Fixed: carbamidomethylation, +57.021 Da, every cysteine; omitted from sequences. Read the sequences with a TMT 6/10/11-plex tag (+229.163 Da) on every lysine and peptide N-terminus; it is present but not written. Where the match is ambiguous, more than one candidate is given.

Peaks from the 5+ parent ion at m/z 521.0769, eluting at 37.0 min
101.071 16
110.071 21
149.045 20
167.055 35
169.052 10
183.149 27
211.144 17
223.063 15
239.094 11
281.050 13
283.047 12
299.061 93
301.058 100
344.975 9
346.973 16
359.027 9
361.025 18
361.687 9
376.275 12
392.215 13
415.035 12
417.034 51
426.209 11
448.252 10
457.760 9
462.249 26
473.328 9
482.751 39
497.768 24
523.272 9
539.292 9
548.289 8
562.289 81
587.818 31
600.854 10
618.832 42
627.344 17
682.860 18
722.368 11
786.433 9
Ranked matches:
* AIEWGHAELQPLLQAQHQM(+15.99)R	probable
PTMs: oxidation on M19; Elemental formula: C112[13C]4H182N33[15N]O32S; Error: -0.1 ppm; Explained intensity: 28%; Taxon: Oceanidesulfovibrio marinus; Order not shown by the fragments: A1-G5, P11-R20
Ion assignments: 786.43 b(5)+ | 462.25 b(6)++ | 497.77 b(7)++ | 562.29 b(8)++ | 618.83 b(9)++ | 682.86 b(10)++ | 523.27 y(4)-CH4SO+ | 722.37 y(6)-CH4SO+ | 101.07 Imm-Q | 110.07 Imm-H

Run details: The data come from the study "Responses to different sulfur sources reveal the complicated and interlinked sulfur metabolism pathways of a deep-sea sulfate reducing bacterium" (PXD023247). Source organism: Oceanidesulfovibrio marinus. Sample details: run type: fraction series; strain: CS1; material: cells. Proteins were cut into peptides with trypsin. The instrument was Q Exactive Plus, and the fragmentation method was HCD.